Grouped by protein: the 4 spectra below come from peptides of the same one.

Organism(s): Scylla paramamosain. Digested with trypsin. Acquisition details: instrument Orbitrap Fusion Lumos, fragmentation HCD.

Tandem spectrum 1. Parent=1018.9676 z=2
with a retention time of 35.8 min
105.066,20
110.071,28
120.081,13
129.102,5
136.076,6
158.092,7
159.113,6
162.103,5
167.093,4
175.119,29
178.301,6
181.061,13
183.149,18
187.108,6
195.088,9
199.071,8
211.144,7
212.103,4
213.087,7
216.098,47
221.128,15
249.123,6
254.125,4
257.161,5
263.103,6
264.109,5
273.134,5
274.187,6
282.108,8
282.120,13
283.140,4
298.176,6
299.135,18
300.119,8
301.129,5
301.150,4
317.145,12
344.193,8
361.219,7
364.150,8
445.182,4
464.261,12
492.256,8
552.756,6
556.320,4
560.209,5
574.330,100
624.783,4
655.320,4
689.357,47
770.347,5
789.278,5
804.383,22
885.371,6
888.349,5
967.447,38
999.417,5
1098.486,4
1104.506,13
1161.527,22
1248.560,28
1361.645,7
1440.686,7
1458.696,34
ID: SQTFDPLSGHYDDGGVSVR
Est. probability: 99%
Peak labels:
- y6, 574.330
- y7, 689.357
- b2, 216.098
- y9, 967.447
- y14, 1458.696
- y1, 175.119
- imm. H, 110.071
- y12, 1248.560
- y8, 804.383
- y11, 1161.527
- b3-H2O, 299.135
- internal PL-CO, 183.149
- internal TF-CO, 221.128
- imm. F, 120.081
- y10, 1104.506
- internal SGH, 282.120
- b3, 317.145
- internal GH, 195.088
- internal PLSGH, 492.256
- internal TFD, 364.150
- y3-NH3, 344.193
- b2-NH3, 199.071
- b3-NH3, 300.119
- internal PL, 211.144
- y3, 361.219
- y1-NH3, 158.092
- y13, 1361.645
- y14-H2O, 1440.686
- internal DP, 213.087
- imm. Y, 136.076
- internal FD, 263.103
- internal VS-CO, 159.113
- internal VS, 187.108
- y10++, 552.756
- internal PLS, 298.176
- y2, 274.187
- internal TF, 249.123
- internal HY-CO, 273.134
- internal HY, 301.129
- internal SGH-H2O, 264.109
- y2-NH3, 257.161
- internal SGHY, 445.182
- y12++, 624.783
- internal GGVS, 301.150
- internal GH-CO, 167.093
- internal PLSGHY, 655.320
- y6-H2O, 556.320

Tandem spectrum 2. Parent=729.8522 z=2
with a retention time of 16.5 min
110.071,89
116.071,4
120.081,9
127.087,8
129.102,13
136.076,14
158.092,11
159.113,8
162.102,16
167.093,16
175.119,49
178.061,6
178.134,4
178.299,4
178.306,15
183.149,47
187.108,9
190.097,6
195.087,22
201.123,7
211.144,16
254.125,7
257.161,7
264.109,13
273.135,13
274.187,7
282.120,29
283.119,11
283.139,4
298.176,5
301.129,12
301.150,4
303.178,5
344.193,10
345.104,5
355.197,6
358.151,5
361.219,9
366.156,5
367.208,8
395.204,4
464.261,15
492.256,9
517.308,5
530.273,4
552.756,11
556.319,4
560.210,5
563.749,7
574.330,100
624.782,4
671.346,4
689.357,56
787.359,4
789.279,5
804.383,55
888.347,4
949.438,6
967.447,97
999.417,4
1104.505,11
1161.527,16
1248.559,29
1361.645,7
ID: PLSGHYDDGGVSVR
Est. probability: 99%
Peak labels:
- y6, 574.330
- y9, 967.447
- imm. H, 110.071
- y7, 689.357
- y8, 804.383
- y1, 175.119
- a2, 183.149
- y12, 1248.559
- internal SGH, 282.120
- internal GH, 195.087
- b2, 211.144
- y11, 1161.527
- internal GH-CO, 167.093
- a5, 464.261
- imm. Y, 136.076
- internal SGH-H2O, 264.109
- internal HY-CO, 273.135
- internal HY, 301.129
- y10++, 552.756
- y10, 1104.505
- y1-NH3, 158.092
- y3-NH3, 344.193
- y3, 361.219
- b5, 492.256
- internal VS, 187.108
- internal VS-CO, 159.113
- y2-NH3, 257.161
- y2, 274.187
- y13, 1361.645
- internal LS, 201.123
- b4, 355.197
- y9-H2O, 949.438
- internal DDGG, 345.104
- internal GHY, 358.151
- b3, 298.176
- y5, 517.308
- internal GGVS, 301.150
- y6-H2O, 556.319
- y12++, 624.782
- y7-H2O, 671.346
- internal LSGH, 395.204
- y8-NH3, 787.359
- b10, 999.417

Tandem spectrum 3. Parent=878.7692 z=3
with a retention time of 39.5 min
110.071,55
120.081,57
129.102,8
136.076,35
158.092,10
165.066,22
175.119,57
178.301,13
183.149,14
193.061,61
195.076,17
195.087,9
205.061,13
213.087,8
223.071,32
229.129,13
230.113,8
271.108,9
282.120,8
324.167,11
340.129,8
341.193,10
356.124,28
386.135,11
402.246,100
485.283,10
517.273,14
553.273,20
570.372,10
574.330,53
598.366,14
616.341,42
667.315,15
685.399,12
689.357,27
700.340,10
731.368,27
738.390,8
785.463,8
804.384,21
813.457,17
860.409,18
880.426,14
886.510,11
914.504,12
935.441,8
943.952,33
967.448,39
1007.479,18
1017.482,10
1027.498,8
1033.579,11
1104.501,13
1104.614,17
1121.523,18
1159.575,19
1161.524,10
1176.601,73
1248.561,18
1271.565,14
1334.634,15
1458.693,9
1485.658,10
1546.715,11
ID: RLQSLSQTFDPLSGHYDDGGVSVR
Est. probability: 99%
Peak labels:
- b10, 1176.601
- y1, 175.119
- imm. F, 120.081
- imm. H, 110.071
- y6, 574.330
- y9, 967.448
- imm. Y, 136.076
- y7, 689.357
- y8, 804.384
- b10-NH3, 1159.575
- y12, 1248.561
- b7, 813.457
- b5, 598.366
- y10, 1104.501
- b8, 914.504
- b6, 685.399
- a8, 886.510
- y1-NH3, 158.092
- b4, 485.283
- y11, 1161.524
- a5, 570.372
- y14, 1458.693
- internal GH, 195.087
- internal DP, 213.087
- internal QT, 230.113
- internal SGH, 282.120
- a7, 785.463

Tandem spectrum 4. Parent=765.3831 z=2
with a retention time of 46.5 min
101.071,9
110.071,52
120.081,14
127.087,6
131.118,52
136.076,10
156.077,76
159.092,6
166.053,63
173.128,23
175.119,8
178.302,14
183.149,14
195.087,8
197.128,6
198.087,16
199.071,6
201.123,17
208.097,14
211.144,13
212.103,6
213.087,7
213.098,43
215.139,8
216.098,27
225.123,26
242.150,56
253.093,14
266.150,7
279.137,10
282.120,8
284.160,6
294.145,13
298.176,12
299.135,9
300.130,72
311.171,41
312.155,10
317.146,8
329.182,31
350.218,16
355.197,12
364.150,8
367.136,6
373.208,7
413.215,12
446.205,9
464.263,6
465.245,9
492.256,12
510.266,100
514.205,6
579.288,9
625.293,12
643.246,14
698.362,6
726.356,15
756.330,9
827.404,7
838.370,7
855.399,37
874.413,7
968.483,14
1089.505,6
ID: LQSLSQTFDPLSGH
Est. probability: 99%
Peak labels:
- y5, 510.266
- y1, 156.077
- y3, 300.130
- b2, 242.150
- imm. H, 110.071
- y2, 213.098
- b3-H2O, 311.171
- y8-H2O, 855.399
- b3, 329.182
- internal QS, 216.098
- b2-NH3, 225.123
- internal SL-CO, 173.128
- internal SL, 201.123
- internal QS-H2O, 198.087
- internal PL-CO, 183.149
- imm. F, 120.081
- internal PL, 211.144
- y6, 625.293
- y4, 413.215
- y5-H2O, 492.256
- internal PLS, 298.176
- internal PLSG, 355.197
- b3-NH3, 312.155
- internal SQT-H2O, 299.135
- imm. Q, 101.071
- y2-H2O, 195.087
- internal TFD, 364.150
- y3-H2O, 282.120
- internal SQT, 317.146
- internal DP, 213.087

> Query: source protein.
Tyrosinase copper-binding domain-containing protein (O3P69_015327, A0AAW0T520).

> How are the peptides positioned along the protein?
RLQSLSQTFDPLSGHYDDGGVSVR (47-70), LQSLSQTFDPLSGH (48-61), SQTFDPLSGHYDDGGVSVR (52-70), PLSGHYDDGGVSVR (57-70).

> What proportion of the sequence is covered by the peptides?
They account for 24 of the protein's 668 residues (4%).